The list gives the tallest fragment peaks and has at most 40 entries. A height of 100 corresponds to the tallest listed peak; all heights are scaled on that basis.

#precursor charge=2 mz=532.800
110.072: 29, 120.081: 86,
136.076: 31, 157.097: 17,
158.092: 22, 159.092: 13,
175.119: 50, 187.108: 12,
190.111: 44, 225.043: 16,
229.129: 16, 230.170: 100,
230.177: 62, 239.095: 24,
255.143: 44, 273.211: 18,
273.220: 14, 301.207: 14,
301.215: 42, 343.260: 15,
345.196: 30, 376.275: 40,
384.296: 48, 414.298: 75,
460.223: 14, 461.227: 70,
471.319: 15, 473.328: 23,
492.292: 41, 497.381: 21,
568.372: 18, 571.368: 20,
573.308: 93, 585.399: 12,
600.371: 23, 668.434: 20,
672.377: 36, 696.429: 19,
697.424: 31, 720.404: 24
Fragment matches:
175.12: y1
492.29: y4
720.40: y6
345.20: b1
573.31: b3
672.38: b4
158.09: y1-NH3
229.13: y2-NH3
120.08: Imm-F
230.17: cleaved tag
Suggested sequence: [TMT6plex]-DLDVFAR, probability 95%
Modifications: a TMT 6/10/11-plex tag on the N-terminus | Formula: C45[13C]4H78N11[15N]O14 | Backbone bonds with an ion: 4 of 6 | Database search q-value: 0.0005 | Protein: Methenyltetrahydrofolate synthase domain-containing protein (MTHFSD, Q2M296) | Taxon: Homo sapiens | Observed mass: 1063.585 Da | Order taken from the database: L2-D3, F5-A6

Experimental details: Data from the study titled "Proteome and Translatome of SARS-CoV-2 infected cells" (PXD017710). Species: Homo sapiens. Conditions of this sample: run type: fraction series; material: cells; fraction: 3. Enzyme used for proteolysis: trypsin. Data were collected with HCD fragmentation on Q Exactive HF.